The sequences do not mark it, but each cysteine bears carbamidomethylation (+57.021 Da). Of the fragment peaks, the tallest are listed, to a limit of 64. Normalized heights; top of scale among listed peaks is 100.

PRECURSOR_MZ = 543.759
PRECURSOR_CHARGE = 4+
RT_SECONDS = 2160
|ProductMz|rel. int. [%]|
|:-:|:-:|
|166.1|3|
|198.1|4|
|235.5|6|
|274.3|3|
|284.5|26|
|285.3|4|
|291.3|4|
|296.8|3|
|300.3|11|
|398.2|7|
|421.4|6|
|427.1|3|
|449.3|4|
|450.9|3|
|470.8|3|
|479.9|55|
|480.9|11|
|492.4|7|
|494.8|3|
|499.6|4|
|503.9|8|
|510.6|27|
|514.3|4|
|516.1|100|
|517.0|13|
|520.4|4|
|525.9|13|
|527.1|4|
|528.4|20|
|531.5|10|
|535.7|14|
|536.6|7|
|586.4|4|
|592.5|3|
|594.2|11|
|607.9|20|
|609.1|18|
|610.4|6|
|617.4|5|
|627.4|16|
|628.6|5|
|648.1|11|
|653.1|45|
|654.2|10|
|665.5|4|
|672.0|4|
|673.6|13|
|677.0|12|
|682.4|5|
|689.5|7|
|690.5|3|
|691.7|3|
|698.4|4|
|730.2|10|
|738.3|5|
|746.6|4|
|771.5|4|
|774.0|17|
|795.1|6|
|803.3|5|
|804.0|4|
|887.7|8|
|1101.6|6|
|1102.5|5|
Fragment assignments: 284.5 y5²⁺, 682.4 y6 +D, 398.2 y7²⁺ +L, 479.9 y8²⁺ +Y, 673.6 y11²⁺ +CNI, 516.1 y13³⁺ +AE, 653.1 y17³⁺, 677.0 y18³⁺ +A, 427.1 b5, 528.4 b6 +T, 627.4 b7 +V, 698.4 b8 +A, 1101.6 b11 +ECN, 607.9 b12²⁺ +I, 689.5 b13²⁺ +Y, 803.3 b15²⁺ +LD, 198.1 b3-H2O, 628.6 b7 M+1, 1102.5 b11 M+1
Candidate peptides:
  GSAPNTVAECNIYLDPHSAR, probability 0.99
Mods: only the fixed ones
Monoisotopic mass: 2171.0066 Da
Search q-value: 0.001
Source protein: Inosineuridine preferring nucleoside hydrolase family protein (ACA1_101060, L8GG65)
Residues: 191-210
Order not fixed by the main ion series: G1-S2, P4-N5, C10-N11, P16-R20

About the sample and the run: Taxonomy: Acanthamoeba castellanii. The study characterises extracellular vesicles released by the free-living amoeba Acanthamoeba castellanii and tests their effects on host cells. Vesicles purified from culture supernatant were profiled by label-free LC-MS/MS proteomics in a single run. The digest was prepared with trypsin. Peptides were fragmented with CID and the spectra were recorded on LTQ Orbitrap. The fragment scans are low resolution (about ±0.5 m/z).